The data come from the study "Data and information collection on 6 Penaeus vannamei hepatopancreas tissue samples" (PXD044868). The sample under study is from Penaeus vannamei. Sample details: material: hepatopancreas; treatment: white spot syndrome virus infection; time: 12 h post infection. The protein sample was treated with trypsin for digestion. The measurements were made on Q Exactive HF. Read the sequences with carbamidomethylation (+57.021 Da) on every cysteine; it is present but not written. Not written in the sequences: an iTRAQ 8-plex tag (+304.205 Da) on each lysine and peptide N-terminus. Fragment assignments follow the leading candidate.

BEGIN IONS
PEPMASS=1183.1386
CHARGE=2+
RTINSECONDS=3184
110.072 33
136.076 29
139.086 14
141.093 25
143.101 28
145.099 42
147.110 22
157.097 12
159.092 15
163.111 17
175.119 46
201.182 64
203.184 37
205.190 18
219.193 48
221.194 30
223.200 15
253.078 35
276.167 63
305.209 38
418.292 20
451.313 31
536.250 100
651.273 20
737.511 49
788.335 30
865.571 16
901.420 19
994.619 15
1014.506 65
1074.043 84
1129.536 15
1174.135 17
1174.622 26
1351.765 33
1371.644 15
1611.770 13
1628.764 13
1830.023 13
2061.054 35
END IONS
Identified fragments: 110.072 is immonium H, 175.119 is y1, 276.167 is y2, 536.250 is y4, 651.273 is y5, 737.511 is b1, 788.335 is y6, 865.571 is b2, 901.420 is y7, 994.619 is b3, 1014.506 is y8, 1129.536 is y9, 1174.135 is prec-H2O++, 1174.622 is prec-NH3++, 1351.765 is b6, 1371.644 is y11, 1628.764 is y13, 1830.023 is b10
Ranked matches:
1. KQELEDILHDMETR (99%)
Share of listed intensity explained: 47%
Bond coverage: 11 of 13
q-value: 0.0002
Protein's organism: Penaeus vannamei
Observed mass: 2364.263 Da